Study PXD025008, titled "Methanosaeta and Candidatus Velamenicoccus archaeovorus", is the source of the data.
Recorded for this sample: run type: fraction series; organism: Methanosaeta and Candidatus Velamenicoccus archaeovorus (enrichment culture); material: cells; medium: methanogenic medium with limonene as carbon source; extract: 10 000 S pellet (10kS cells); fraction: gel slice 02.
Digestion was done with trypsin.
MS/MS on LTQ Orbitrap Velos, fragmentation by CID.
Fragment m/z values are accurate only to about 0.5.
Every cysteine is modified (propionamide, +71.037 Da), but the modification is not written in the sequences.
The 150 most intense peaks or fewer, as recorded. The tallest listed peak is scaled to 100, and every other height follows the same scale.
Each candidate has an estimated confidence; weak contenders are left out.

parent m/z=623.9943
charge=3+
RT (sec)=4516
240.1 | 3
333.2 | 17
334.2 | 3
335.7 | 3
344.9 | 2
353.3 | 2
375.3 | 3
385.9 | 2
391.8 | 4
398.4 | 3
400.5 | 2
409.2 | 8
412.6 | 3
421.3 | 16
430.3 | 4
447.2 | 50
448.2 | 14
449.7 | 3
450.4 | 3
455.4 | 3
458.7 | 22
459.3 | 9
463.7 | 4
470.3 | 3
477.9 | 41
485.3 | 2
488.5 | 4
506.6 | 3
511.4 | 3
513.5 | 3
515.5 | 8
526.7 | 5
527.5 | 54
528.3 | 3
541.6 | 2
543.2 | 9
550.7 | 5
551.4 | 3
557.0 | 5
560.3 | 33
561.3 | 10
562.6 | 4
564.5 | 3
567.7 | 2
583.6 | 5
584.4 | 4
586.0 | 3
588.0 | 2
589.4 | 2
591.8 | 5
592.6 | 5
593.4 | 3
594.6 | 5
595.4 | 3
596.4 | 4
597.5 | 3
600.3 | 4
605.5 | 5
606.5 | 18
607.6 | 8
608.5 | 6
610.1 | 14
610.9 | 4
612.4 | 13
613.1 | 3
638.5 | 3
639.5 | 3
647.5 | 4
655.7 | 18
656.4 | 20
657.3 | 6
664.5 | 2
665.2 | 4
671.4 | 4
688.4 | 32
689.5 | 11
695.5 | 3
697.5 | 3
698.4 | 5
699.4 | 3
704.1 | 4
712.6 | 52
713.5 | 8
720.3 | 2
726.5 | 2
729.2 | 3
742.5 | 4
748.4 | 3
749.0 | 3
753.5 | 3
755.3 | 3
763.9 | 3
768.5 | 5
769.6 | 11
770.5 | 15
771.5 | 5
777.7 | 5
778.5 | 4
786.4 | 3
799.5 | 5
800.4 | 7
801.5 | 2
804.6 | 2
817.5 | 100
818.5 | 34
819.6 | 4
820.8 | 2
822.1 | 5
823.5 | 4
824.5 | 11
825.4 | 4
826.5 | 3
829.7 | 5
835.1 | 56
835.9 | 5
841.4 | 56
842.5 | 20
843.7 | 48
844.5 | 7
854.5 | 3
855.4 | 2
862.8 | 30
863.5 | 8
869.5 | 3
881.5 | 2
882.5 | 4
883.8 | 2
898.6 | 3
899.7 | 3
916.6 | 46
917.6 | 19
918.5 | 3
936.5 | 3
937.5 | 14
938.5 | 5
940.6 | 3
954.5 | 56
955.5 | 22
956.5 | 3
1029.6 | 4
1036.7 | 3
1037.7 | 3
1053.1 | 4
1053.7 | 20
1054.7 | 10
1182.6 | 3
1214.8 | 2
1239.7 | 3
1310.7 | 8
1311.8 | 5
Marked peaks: 333.2 = y2 +WK | 447.2 = y3 +N | 560.3 = y4 +I | 688.4 = y5 +Q | 817.5 = y6 +E | 409.2 = y6^2+ | 916.6 = y7 +V | 1029.6 = y8 +L | 515.5 = y8^2+ | 843.7 = y14^2+ | 543.2 = b5 | 656.4 = b6 +I | 770.5 = b7 +N | 841.4 = b8 +A | 421.3 = b8^2+ | 954.5 = b9 +L | 477.9 = b9^2+ | 1053.7 = b10 +V | 527.5 = b10^2+ | 1182.6 = b11 +E | 1310.7 = b12 +Q | 712.6 = b13^2+ +I | 769.6 = b14^2+ +N | 862.8 = b15^2+ +W | 799.5 = y6-18 | 898.6 = y7-18 | 824.5 = b8-17 | 937.5 = b9-17 | 655.7 = y11-18^2+ or b12^2+ | 448.2 = y3 isotope | 561.3 = y4 isotope | 657.3 = b6 isotope | 689.5 = y5 isotope | 771.5 = b7 isotope | 818.5 = y6 isotope | 825.4 = b8-17 isotope | 842.5 = b8 isotope | 917.6 = y7 isotope | 938.5 = b9-17 isotope | 955.5 = b9 isotope | 1054.7 = b10 isotope | 1311.8 = b12 isotope
Possible sequences:
1. ALNDEINALVEQINWK: 99%
Elemental formula: C83H132N22O27 | Mass error: -1.2 ppm | Backbone bonds with an ion: 12 of 15 | Measured neutral mass: 1868.961 Da